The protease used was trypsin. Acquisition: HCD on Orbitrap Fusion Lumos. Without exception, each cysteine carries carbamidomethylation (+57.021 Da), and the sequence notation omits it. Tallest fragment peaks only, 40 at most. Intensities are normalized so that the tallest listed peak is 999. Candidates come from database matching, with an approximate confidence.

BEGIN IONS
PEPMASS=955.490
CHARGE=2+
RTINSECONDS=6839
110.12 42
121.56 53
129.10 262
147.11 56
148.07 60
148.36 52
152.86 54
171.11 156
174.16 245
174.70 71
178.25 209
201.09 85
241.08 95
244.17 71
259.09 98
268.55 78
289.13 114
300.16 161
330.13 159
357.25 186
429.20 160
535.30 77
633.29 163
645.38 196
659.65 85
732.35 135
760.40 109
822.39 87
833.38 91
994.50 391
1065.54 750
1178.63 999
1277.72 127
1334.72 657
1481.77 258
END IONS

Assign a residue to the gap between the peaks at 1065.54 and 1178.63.
Observed difference: 113.09. Matching residue: leucine or isoleucine (L/I). Residue mass: 113.08.

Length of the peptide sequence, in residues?
Its length is 17 residues.

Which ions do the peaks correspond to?
129.10 y1-H2O
147.11 y1
171.11 b2
201.09 internal AE
241.08 internal EE-H2O
259.09 internal EE
289.13 internal CK
300.16 b3
330.13 internal AEE
357.25 y3
429.20 b4
633.29 b6
645.38 y5
732.35 b7
760.40 y6
994.50 y8
1065.54 y9
1178.63 y10
1334.72 y12
1481.77 y13

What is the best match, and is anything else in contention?
VAEEFGVIASFDCKPIK
Posterior probability: 99%
Competing matches: none found

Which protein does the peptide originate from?
Glutamine synthetase (gln-3, Q9U307), residues 233 to 249.

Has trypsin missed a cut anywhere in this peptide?
Count: 0.

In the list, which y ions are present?
y1, y3, y5, y6, y8, y9, y10, y12 and y13.